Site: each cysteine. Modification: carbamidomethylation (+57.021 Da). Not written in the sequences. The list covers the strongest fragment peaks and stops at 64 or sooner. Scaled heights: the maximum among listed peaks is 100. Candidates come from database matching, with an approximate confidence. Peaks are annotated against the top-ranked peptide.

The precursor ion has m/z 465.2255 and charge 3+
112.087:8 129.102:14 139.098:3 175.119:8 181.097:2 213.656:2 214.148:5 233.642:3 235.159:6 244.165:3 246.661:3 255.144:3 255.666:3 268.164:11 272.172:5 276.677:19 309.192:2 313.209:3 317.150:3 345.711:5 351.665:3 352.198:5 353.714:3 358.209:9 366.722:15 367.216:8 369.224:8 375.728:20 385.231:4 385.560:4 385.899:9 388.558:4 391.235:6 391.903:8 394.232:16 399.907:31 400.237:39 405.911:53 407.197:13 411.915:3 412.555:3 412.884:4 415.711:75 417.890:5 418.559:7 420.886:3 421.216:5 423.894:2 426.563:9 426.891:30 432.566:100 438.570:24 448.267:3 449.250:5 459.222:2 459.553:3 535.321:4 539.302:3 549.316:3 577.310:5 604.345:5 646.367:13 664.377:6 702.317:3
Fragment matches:
y1 +R 175.119
y2 +P 272.172
y3 +P 369.224
y4++ +P 233.642
b2 +RR 313.209
b3++ +R 235.159
y2-NH3 255.144
y3-NH3 352.198
y4-H2O 448.267
y4-NH3 449.250
y5-H3PO4 549.316
y6-H3PO4 646.367
b4-H3PO4++ 276.677
b4-NH3++ 317.150
b6-H3PO4++ 415.711
precursor-H3PO4+++ 432.566
precursor-H2O+++ 459.222
precursor-NH3+++ 459.553
imm(R-NH3) 112.087
Sequence: RRRT[+79.9663]PT[+79.9663]PPPR
Confidence: high
Modifications: phosphorylation on T4 and phosphorylation on T6
Calculated mass: 1392.6541 Da
Intensity explained: 39%
Protein: Serine/arginine repetitive matrix protein 1 (SRRM1, Q8IYB3)
Residues: 569-578
Taxon: Homo sapiens
Precursor neutral mass: 1392.655 Da
Order not fixed by the main ion series: T4-T6

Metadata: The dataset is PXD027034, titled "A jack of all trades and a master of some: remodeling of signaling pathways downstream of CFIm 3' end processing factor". Material from Homo sapiens was analysed. Sample details: material: cultured cells (cell line). Acquisition was done on Q Exactive HF.